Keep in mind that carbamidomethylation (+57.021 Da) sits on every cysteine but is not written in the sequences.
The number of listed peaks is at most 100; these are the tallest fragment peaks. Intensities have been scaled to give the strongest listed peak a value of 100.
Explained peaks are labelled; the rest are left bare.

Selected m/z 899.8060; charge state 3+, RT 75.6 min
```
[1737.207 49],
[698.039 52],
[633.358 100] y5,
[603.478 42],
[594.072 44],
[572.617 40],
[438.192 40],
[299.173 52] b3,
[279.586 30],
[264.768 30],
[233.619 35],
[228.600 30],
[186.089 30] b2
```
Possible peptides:
1) NALEPPLYPSIDNLDLAIDPFLEK: 0.60
2) something unlisted: 0.40

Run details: The sample was obtained from Fusarium graminearum. Peptides were generated by digestion with trypsin. Spectra from Q Exactive.